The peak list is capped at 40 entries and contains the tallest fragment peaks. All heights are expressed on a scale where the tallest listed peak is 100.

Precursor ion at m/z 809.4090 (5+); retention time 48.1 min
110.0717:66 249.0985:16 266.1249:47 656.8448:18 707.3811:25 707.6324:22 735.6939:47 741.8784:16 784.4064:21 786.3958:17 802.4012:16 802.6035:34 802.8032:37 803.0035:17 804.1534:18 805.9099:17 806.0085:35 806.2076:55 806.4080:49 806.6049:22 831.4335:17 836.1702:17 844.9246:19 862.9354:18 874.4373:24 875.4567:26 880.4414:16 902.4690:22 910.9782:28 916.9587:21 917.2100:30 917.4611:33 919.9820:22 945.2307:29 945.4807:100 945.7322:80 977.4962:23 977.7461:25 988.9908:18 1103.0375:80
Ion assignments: {"H immonium": 110.07, "b2-NH3": 249.10, "b2": 266.12, "b11^2+": 656.84, "y20^3+": 735.69, "y13^2+": 741.88, "b14^2+": 784.41, "y14^2+": 805.91, "p-NH3^5+": 806.01, "p-NH3^5+ M+1": 806.21, "p-NH3^5+ M+2": 806.41, "p-NH3^5+ M+3": 806.60, "y7": 831.43, "y15^2+": 874.44, "b16-H2O^2+": 875.46, "y8": 902.47, "b17-H2O^2+": 910.98, "b17^2+": 919.98, "y17^2+": 945.48, "y18^2+": 988.99, "y20^2+": 1103.04}
Candidate: HQLFAAPYRDLPASLSAPMSAAHQLQAMHAQSAELQR
Conf.: highly likely
Alternatives: none found
Mods: none; Elemental formula: C176H276N54O52S2; Theoretical neutral mass: 4042.0054 Da; Precursor error: +0.8 ppm; Intensity explained: 60%; Cleavages seen: 11 of 36; Species: Homo sapiens; Observed mass: 4042.009 Da

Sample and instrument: organism=Homo sapiens. The sample: strain: U2OS; material: cells; method: Q Exactive HF; fraction: F6. Peptides were produced with trypsin as the protease. The fragments were produced by HCD.